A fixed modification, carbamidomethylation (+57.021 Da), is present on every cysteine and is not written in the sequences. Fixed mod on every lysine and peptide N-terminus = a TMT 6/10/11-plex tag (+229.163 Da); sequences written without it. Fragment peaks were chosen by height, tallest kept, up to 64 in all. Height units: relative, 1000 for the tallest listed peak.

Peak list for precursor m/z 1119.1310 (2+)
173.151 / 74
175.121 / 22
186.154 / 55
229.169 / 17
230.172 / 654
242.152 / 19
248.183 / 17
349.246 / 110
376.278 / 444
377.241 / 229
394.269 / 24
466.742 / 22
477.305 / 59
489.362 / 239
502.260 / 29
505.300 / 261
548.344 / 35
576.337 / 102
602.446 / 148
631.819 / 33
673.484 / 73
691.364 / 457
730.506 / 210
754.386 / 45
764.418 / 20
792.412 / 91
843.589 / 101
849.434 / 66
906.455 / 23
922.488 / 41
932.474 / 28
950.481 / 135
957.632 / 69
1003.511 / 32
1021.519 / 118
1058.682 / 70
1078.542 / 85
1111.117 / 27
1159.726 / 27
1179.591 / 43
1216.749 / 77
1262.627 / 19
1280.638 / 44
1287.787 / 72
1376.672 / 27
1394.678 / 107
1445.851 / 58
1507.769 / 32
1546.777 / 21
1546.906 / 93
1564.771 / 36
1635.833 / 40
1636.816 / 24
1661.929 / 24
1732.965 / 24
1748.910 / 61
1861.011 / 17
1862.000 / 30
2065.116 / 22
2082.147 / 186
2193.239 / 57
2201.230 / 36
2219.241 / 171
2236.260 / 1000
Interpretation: FQADTGTAGTTNLGALLK
ID confidence: secure, 99%
Mods: only the fixed ones; Formula: C93[13C]8H167N23[15N]2O31; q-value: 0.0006
Peak labels: 376.28 y_1; 489.36 y_2; 602.45 y_3; 673.48 y_4; 730.51 y_5; 843.59 y_6; 957.63 y_7; 1058.68 y_8; 1159.73 y_9; 1216.75 y_10; 1287.79 y_11; 1445.85 y_13; 1546.91 y_14; 1661.93 y_15; 1732.97 y_16; 377.24 b_1; 505.30 b_2; 576.34 b_3; 691.36 b_4; 792.41 b_5; 849.43 b_6; 950.48 b_7; 1021.52 b_8; 1078.54 b_9; 1179.59 b_10; 1280.64 b_11; 1394.68 b_12; 1507.77 b_13; 1635.83 b_15; 1748.91 b_16; 1862.00 b_17; 932.47 b_7-H2O; 1003.51 b_8-H2O; 1262.63 b_11-H2O; 1376.67 b_12-H2O; 1546.78 b_14-H2O; 349.25 a_1; 477.31 a_2; 548.34 a_3; 764.42 a_5; 922.49 a_7; 242.15 internal LGA; 230.17 intact tag

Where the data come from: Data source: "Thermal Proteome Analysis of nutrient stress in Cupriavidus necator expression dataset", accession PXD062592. The sample was prepared from Cupriavidus necator H16. Experimental condition: strain: H16; material: cells. Digestion was done with trypsin. Instrument = Q Exactive. Peaks come from MaxQuant's processed lists, in which most multiply charged fragments are given as 1+.